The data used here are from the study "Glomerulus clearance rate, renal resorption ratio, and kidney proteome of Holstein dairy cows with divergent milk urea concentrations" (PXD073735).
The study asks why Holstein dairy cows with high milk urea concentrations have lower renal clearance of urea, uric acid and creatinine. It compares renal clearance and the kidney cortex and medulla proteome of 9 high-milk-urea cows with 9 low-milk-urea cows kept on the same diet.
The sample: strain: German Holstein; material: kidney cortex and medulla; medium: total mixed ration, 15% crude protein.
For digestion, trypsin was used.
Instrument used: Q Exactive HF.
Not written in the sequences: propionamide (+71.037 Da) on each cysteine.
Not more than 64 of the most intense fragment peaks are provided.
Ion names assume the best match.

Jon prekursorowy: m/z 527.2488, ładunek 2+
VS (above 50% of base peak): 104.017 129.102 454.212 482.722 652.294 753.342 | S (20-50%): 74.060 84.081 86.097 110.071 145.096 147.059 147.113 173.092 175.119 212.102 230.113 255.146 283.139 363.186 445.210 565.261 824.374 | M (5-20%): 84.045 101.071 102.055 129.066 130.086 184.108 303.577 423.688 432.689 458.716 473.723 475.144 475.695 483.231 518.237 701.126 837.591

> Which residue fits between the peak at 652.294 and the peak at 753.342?
The two peaks differ by 101.048; this matches threonine (T), residue mass 101.048.

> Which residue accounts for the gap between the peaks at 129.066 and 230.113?
The step is 101.047; threonine (T) has residue mass 101.048 and matches it.

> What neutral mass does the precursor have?
It is 1052.483 Da, since (m/z − 1.00728) × 2 gives that value.

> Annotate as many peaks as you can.
147.113 (y1); 363.186 (y3); 565.261 (y5); 283.139 (y5^2+); 652.294 (y6); 753.342 (y7); 824.374 (y8); 129.066 (b2); 230.113 (b3); 129.102 (y1-H2O); 130.086 (y1-NH3); 454.212 (y9-H2O^2+); 482.722 (y10-H2O^2+); 212.102 (b3-H2O); 101.071 (a2); 518.237 (parent-H2O^2+); 145.096 (TA-CO internal); 173.092 (TA internal); 74.060 (imm. T); 84.045 (imm. E-H2O); 84.081 (imm. K-NH3); 102.055 (imm. E)

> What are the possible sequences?
AGTATSAMSEK
Match confidence: high